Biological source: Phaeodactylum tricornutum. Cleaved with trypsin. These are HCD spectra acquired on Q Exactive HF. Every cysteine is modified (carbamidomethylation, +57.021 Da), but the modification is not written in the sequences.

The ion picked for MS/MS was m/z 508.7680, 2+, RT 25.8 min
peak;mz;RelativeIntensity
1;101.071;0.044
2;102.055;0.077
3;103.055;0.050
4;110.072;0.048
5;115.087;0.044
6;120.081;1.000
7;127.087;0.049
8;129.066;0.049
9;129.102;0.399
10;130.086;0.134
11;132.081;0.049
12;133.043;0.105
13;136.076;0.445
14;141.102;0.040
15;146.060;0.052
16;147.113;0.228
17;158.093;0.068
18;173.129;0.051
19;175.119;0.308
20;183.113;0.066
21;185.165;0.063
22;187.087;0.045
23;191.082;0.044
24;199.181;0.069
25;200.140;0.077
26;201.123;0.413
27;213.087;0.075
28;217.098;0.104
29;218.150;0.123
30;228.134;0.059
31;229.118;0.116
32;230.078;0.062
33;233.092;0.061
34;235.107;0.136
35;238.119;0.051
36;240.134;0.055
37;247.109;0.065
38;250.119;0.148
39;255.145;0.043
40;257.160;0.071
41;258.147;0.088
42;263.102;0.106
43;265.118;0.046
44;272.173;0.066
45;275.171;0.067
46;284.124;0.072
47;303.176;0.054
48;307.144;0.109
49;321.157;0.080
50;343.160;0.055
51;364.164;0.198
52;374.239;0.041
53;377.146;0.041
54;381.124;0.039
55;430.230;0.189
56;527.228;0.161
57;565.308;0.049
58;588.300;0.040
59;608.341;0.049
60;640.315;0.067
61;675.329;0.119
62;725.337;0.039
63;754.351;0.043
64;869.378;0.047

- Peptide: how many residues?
  10 residues long.

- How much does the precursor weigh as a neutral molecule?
  First m/z − 1.00728, then × 2: 1015.521 Da.

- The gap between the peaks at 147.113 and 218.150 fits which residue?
  The observed gap, 71.037, agrees with the residue mass of alanine (A), 71.037.

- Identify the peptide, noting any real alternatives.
  DLISSAPDAK
Confidence: high, 99%

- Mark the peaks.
  129.10 [y1-H2O]; 130.09 [y1-NH3]; 147.11 [y1]; 200.14 [y2-H2O]; 201.12 [a2]; 218.15 [y2]; 229.12 [b2]; 430.23 [y4]; 588.30 [y6]; 675.33 [y7]
Likely also present: FDNLYGCK [z=2] - 263.10 [b2]; 307.14 [y2]; 364.16 [y3]; 377.15 [b3]; 527.23 [y4]; 640.32 [y5]; 754.35 [y6]; 869.38 [y7]